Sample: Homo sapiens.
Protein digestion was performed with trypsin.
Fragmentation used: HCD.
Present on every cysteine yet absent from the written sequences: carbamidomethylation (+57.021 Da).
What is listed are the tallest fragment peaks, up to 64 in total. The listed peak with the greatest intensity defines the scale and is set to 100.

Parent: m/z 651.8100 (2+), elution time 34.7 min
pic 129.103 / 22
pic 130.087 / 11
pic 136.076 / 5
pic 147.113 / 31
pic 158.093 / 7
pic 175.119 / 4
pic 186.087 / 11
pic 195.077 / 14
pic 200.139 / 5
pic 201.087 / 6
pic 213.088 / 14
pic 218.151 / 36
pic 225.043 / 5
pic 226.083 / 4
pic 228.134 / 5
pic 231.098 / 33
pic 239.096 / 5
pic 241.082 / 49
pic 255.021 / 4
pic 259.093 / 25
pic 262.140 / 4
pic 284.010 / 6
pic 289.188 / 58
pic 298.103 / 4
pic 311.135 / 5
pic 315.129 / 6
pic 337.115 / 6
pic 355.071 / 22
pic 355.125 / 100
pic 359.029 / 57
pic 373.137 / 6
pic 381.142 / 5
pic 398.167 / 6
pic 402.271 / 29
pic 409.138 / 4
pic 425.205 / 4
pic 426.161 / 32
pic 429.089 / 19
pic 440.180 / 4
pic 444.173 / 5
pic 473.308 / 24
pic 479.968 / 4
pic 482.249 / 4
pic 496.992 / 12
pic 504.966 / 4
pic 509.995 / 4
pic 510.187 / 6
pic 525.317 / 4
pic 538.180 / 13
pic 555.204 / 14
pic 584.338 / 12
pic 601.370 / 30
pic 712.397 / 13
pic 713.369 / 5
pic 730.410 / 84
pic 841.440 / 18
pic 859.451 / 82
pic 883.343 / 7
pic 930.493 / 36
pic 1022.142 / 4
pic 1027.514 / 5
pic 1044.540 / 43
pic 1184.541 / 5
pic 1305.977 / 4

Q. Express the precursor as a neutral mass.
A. 1301.605 Da, which is the difference m/z − 1.00728 multiplied by 2.

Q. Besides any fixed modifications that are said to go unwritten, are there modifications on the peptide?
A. Yes. Present: deamidation on Q6.

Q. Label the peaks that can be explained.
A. 147.113 [y1 +K], 218.151 [y2 +A], 289.188 [y3 +A], 402.271 [y4 +L], 473.308 [y5 +A], 601.370 [y6 +Q], 730.410 [y7 +Q(+0.98)], 859.451 [y8 +E], 930.493 [y9 +A], 1044.540 [y10 +N], 259.093 [b2 +EE], 373.137 [b3 +N], 444.173 [b4 +A], 129.103 [y1-H2O], 130.087 [y1-NH3], 200.139 [y2-H2O], 584.338 [y6-NH3], 841.440 [y8-H2O], 1027.514 [y10-NH3], 241.082 [b2-H2O], 355.125 [b3-H2O], 426.161 [b4-H2O], 555.204 [b5-H2O], 883.343 [b8-H2O], 231.098 [a2], 158.093 [int. NA-CO], 186.087 [int. NA], 201.087 [int. AE], 315.129 [int. ENA]

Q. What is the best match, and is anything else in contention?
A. EENAEQ(+0.98)QALAAK, 90%

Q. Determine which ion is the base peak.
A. m/z 355.125 is b3-H2O: the first 3 residues (EEN), charge 1+ after loss of water.

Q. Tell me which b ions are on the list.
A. b2, b3 and b4.